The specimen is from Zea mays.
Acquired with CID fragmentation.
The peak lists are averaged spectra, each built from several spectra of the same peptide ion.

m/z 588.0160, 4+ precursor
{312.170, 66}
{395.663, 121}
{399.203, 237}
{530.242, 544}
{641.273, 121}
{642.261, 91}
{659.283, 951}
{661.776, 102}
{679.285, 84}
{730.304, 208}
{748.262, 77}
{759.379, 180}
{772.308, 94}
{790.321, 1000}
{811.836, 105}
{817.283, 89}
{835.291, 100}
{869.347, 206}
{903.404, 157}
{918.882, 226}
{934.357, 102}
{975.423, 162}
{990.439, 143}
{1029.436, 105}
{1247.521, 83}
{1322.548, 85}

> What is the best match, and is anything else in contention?
AQAELVDYHGSGMSIMEMSHR 99%

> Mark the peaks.
y2+ 312.170, y6++ 395.663, y3+ 399.203, y4+ 530.242, y5-H2O+ 641.273, y5-NH3+ 642.261, y5+ 659.283, y12++ 661.776, y13++ 730.304, y6-H2O+ 772.308, y6+ 790.321, y14++ 811.836, y15++ 869.347, y7+ 903.404, y16++ 918.882, y17++ 975.423, y8+ 990.439, y11-H2O+ 1247.521, y12+ 1322.548

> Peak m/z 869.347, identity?
The peak at m/z 869.347 belongs to y15++, i.e. the last 15 residues (DYHGSGMSIMEMSHR), charge 2+.

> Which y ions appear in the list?
y2, y3, y4, y5, y6, y7, y8, y12, y13, y14, y15, y16 and y17.

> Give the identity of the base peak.
m/z: 790.321 | Ion: y6+ | Description: the last 6 residues (MEMSHR), charge 1+